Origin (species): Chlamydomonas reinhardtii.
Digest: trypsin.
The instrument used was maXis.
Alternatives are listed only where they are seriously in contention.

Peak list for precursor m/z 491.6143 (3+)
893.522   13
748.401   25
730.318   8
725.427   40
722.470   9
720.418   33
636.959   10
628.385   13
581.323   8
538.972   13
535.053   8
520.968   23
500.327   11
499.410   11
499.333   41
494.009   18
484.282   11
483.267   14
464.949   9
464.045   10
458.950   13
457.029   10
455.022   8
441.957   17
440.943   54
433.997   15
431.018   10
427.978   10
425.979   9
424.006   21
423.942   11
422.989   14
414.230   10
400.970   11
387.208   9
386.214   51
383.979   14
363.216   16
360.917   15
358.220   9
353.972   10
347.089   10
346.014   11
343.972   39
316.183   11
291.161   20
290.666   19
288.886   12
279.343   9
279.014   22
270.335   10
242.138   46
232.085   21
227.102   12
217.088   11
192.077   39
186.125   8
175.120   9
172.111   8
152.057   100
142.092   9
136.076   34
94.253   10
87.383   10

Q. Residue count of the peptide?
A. Length: 14 residues.

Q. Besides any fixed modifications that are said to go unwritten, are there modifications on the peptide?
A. None to report.

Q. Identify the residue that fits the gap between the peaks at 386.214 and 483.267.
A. Here the gap is 97.053, a match for proline (P) with its residue mass of 97.053.

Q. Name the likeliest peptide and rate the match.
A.
1. SRAAPPPAPEPVKR, 0.99

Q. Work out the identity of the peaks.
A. 175.120 [y1], 499.333 [y4], 628.385 [y5], 725.427 [y6], 363.216 [y6 2+], 893.522 [y8], 386.214 [b4], 483.267 [b5], 242.138 [b5 2+], 290.666 [b6 2+], 748.401 [b8], 414.230 [b9-H2O 2+], 358.220 [a4], 720.418 [a8]

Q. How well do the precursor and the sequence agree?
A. The deviation from the calculated m/z of 491.6159 is -3.3 ppm.

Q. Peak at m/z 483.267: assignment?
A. m/z 483.267 is identified as b5, representing the first 5 residues (SRAAP), charge 1+.

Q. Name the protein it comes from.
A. Uncharacterized protein (CHLRE_02g081250v5, A0A2K3E0L8), residues 649 to 662.